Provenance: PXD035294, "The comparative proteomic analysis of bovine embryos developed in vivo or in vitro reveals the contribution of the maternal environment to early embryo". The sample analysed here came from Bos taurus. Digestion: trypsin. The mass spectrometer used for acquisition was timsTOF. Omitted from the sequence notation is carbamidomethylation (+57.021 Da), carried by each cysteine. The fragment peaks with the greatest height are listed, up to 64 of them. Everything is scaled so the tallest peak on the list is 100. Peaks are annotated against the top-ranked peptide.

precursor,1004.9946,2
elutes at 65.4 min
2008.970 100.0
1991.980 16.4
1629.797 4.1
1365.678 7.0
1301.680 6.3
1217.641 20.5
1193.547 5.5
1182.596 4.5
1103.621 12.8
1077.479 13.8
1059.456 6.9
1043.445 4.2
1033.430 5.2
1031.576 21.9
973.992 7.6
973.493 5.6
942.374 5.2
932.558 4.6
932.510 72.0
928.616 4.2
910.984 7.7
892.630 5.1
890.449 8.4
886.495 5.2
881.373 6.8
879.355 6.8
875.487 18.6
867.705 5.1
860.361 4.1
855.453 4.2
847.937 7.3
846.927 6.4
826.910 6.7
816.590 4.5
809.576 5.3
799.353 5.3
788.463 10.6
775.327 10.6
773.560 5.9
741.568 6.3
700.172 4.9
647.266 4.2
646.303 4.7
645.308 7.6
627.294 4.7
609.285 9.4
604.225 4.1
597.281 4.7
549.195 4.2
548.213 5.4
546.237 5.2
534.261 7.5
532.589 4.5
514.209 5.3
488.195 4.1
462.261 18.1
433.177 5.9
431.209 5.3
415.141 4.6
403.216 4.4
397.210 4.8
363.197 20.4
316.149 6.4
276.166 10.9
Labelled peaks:
- y2 +TR, 276.166
- y3 +S, 363.197
- y4 +V, 462.261
- y7 +NIV, 788.463
- y8 +S, 875.487
- y9 +G, 932.510
- y10 +V, 1031.576
- y12 +DA, 1217.641
- b4, 431.209
- b5 +D, 546.237
- b6 +V, 645.308
- b10, 1077.479
- b6-18, 627.294
- b10-18, 1059.456
- a4, 403.216
- precursor, 2008.970
- int SID, 316.149
Call: TESIDVM[Oxidation]DAVGSNIVVSTR (high)
Modified residues: oxidation on M7 | Chemical formula: C82H141N23O33S | Precursor error: -1.8 ppm | Intensity explained: 55% | Cleavages seen: 11 of 18 | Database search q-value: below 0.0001 | Residues whose order the peaks leave open: T1-I4, D8-A9, N13-V15, T18-R19